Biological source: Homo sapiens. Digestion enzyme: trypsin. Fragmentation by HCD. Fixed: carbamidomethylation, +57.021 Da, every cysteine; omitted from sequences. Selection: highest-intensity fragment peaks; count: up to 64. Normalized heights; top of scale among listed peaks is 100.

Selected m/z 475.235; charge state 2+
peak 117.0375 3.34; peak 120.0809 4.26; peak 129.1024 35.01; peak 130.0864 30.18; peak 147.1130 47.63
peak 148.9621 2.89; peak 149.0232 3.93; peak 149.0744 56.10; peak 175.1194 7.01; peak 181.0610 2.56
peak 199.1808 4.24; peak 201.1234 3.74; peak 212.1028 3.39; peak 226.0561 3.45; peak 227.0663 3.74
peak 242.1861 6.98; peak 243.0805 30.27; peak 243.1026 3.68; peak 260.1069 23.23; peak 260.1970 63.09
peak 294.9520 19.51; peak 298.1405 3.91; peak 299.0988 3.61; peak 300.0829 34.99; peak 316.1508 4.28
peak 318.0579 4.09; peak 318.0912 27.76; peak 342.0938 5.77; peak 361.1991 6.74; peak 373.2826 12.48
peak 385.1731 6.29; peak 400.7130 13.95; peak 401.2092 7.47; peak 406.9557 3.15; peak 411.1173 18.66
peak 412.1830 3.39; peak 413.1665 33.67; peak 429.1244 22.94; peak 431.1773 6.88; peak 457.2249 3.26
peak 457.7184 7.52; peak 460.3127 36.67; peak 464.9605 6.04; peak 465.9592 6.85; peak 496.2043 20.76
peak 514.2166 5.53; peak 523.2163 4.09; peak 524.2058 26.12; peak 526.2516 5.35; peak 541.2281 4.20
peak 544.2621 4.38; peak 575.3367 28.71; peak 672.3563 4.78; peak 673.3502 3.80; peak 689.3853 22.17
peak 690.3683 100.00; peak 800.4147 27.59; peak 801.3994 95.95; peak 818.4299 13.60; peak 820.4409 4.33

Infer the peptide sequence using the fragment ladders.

With a charge of 2+, the precursor at m/z 475.235 amounts to 948.455 Da as a neutral molecule.

We read the y series from the C-terminus, starting from water plus a proton (19.018):
y1 147.1130: +128.0952 = K
y2 260.1970: +113.0840 = L/I
y3 373.2826: +113.0856 = L/I
y4 460.3127: +87.0301 = S
y5 575.3367: +115.0240 = D
y6 690.3683: +115.0316 = possibly D
y7 818.4299: +128.0616 = Q
Between the last y ion and the whole peptide (MH+): 131.03 = M

What the steps support is MQ<gap 115.0316>DSLLK; they leave the rest open. Each L may be isoleucine.

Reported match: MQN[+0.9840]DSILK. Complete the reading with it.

- N[+0.9840]: calculated 115.027, observed 115.0316
Calculated mass 948.459 Da; observed 948.455 Da.

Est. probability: 0.99
Peak assignments: 129.1024 [y1-H2O], 130.0864 [y1-NH3], 147.1130 [y1], 201.1234 [int(SI)], 242.1861 [y2-H2O], 243.0805 [b2-NH3], 260.1069 [b2], 260.1970 [y2], 298.1405 [int(DSI-H2O)], 300.0829 [int(N[+0.9840]DS-H2O)], 316.1508 [int(DSI)], 318.0912 [int(N[+0.9840]DS)], 373.2826 [y3], 400.7130 [y7-H2O++], 431.1773 [int(N[+0.9840]DSI)], 460.3127 [y4], 575.3367 [y5], 672.3563 [y6-H2O], 690.3683 [y6], 800.4147 [y7-H2O], 801.3994 [y7-NH3], 818.4299 [y7]